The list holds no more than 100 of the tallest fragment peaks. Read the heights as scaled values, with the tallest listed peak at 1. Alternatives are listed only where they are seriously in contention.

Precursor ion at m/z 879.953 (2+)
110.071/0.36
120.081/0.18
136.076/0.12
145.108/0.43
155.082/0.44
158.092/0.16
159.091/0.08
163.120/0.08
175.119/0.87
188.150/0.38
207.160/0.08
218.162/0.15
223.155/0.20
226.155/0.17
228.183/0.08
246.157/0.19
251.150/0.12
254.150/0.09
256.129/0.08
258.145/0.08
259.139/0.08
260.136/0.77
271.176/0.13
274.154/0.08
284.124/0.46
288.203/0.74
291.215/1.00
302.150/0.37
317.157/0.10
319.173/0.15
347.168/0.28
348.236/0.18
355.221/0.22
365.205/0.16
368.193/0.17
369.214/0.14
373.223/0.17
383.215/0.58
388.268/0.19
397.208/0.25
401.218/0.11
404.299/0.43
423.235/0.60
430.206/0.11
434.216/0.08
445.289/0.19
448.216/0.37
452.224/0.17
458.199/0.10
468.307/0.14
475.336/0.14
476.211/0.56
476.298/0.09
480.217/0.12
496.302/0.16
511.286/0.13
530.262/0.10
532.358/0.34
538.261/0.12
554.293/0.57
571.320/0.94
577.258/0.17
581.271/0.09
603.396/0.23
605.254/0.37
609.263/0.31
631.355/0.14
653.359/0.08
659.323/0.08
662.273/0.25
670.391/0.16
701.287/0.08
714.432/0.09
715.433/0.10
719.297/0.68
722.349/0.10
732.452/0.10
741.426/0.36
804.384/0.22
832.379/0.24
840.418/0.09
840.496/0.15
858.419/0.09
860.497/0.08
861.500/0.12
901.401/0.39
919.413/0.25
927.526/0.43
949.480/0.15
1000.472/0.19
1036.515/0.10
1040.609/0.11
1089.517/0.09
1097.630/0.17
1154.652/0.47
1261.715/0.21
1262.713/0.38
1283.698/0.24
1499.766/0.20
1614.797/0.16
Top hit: (itraq4)-DSEEGGLSVAVPGEIR
Match confidence: 99%
PTMs: an iTRAQ 4-plex tag on the N-terminus
Cleavages seen: 13 of 15
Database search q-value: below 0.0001
Source protein: Glutathione hydrolase 1 proenzyme (Ggt1, Q60928)
Residues: 123-138
Taxon: Mus musculus
Precursor neutral mass: 1757.891 Da
Assigned peaks:
ion	m/z
tag ion	145.11
internal PG	155.08
y1-NH3	158.09
y1	175.12
internal VPG	254.15
internal GLS	258.15
b1	260.14
y2-NH3	271.18
internal PGE	284.12
y2	288.20
a2	319.17
b2	347.17
internal PGEI	397.21
a3	448.22
b3-H2O	458.20
b3	476.21
y5-NH3	554.29
y5	571.32
a4	577.26
b4	605.25
y6-NH3	653.36
b5	662.27
y6	670.39
b6-H2O	701.29
b6	719.30
y7	741.43
a7	804.38
b7	832.38
y8	840.50
b8-H2O	901.40
b8	919.41
y9	927.53
b9-H2O	1000.47
y10	1040.61
b10	1089.52
y11	1097.63
y12	1154.65
y13	1283.70
y15	1499.77

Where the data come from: The sample analysed here came from Mus musculus. Sample conditions: material: sperm; itraq mix: Cmtm4 knockout and wild type. Peptides were generated by digestion with trypsin. Data were collected on Q Exactive.